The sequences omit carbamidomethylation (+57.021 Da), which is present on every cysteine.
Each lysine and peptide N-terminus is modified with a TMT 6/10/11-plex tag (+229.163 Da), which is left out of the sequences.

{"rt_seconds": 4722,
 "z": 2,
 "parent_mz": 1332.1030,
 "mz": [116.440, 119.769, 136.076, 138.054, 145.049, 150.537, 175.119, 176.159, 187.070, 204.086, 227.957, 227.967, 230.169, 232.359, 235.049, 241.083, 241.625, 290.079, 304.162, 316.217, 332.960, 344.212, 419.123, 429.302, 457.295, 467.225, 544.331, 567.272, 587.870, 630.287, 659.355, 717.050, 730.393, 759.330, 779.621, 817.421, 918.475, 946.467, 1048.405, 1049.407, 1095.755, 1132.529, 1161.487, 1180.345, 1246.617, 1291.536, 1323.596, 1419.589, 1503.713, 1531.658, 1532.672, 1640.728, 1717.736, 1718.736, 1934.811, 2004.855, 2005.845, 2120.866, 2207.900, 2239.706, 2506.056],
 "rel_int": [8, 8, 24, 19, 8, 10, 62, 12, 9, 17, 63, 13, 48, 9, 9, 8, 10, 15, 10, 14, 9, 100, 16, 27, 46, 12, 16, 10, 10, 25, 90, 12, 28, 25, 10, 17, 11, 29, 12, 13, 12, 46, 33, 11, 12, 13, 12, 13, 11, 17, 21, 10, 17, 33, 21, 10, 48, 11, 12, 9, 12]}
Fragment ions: [(344.212, "b1"), (659.355, "b4"), (175.119, "y1"), (230.169, "whole tag"), (457.295, "b2"), (1132.529, "b9"), (1161.487, "y8"), (1718.736, "y13 13C"), (946.467, "b7"), (730.393, "b5"), (429.302, "a2"), (630.287, "y4"), (759.330, "y5"), (136.076, "Y immonium"), (1532.672, "y11 13C"), (817.421, "b6"), (1717.736, "y13"), (1531.658, "y11"), (544.331, "b3"), (419.123, "internal CEE"), (290.079, "internal CE"), (316.217, "a1"), (1049.407, "y7 13C"), (1323.596, "precursor-NH3^2+"), (467.225, "y3"), (1048.405, "y7"), (918.475, "a7"), (2004.855, "y16"), (304.162, "y2"), (187.070, "internal DA")]
ID: NLSDASEGELQEICEEYYER
Reliability: confident, 99%
Not ruled out: nothing close
Mods: only the fixed ones | Error: +0.3 ppm | Explained intensity: 66% | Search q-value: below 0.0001

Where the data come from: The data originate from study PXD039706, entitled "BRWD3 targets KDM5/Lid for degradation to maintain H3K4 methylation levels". The sample comes from Drosophila melanogaster. The study asks how the Cul4-DDB1 substrate receptor BRWD3 controls H3K4 methylation in Drosophila. Anti-HA immunoprecipitates from embryos expressing BRWD3-HA and from Oregon-R control embryos (three biological replicates each) were TMT-labelled, pooled and analysed together to find BRWD3 interactors. Conditions of this sample: material: embryos; time: 18-24 h after egg laying; extract: anti-HA immunoprecipitation; mixed conditions: BRWD3-HA IP and Oregon-R control IP, 3 replicates each. The sample was digested using trypsin. The instrument in this experiment was Orbitrap Fusion; ions were fragmented by HCD.